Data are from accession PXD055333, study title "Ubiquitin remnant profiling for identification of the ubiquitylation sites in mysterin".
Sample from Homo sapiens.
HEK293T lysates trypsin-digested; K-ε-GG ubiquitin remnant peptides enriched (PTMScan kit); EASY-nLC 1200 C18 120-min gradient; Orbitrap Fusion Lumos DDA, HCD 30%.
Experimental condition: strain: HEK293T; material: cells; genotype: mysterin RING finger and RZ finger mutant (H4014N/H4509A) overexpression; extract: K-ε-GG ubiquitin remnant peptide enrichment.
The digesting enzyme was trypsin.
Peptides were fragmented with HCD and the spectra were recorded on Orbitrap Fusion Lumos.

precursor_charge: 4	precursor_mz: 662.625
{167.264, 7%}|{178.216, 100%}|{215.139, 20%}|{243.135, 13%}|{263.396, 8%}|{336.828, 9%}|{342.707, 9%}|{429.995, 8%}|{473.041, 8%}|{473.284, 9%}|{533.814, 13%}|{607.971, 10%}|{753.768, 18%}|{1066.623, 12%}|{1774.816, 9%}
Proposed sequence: LEFPPGFPVK(+114.04)IEIPLFHVLNAR [possible, 60%]
Peak assignments:
- 215.139: a2
- 243.135: b2
- 473.284: y4
- 533.814: y9^2
- 1066.623: y9